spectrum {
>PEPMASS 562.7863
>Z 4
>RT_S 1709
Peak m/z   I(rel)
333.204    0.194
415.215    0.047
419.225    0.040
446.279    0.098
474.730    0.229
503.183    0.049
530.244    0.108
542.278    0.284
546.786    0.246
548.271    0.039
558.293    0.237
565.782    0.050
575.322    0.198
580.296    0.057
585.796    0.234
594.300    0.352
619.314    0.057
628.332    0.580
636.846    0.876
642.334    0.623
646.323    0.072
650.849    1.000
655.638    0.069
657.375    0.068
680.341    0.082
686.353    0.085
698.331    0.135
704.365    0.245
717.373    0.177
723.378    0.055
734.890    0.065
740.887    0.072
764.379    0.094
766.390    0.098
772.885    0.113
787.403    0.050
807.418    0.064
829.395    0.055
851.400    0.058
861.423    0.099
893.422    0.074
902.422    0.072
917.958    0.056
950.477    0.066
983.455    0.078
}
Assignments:
| m/z | ion |
|---|---|
| 650.849 | b11(2+) |
| 642.334 | b11-17(2+) |
| 628.332 | b5-18 |
| 594.300 | b10(2+) |
| 546.786 | precursor-64(4+) |
| 704.365 | y5 |
| 558.293 | precursor-18(4+) |
| 585.796 | b10-17(2+) |
| 474.730 | y7(2+) |
| 575.322 | y4 |
| 717.373 | b6 |
| 772.885 | b13(2+) |
| 530.244 | b4-17 |
| 446.279 | y3 |
| 766.390 | y12(2+) |
| 764.379 | b13-17(2+) |
| 686.353 | y5-18 |
| 893.422 | b15-17(2+) |
| 646.323 | b5 |
| 851.400 | y6 |
| 787.403 | y6-64 |
| 565.782 | b9(2+) |
| 503.183 | PM[Oxidation]EE internal |
| 415.215 | b3-17 |
What it could be:
- QFRDVAQERGIPM[Oxidation]EELWK - near certain, 99%
Mods: oxidation on M13
Calculated monoisotopic mass: 2247.1106 Da
Error: +2.4 ppm
Intensity explained: 66%
Cleavages seen: 9 of 17

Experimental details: Material from Arabidopsis thaliana was analysed. The sample: material: rosette leaf, StrepTactin affinity eluate. The proteins underwent trypsin digestion. Data were collected on Q Exactive.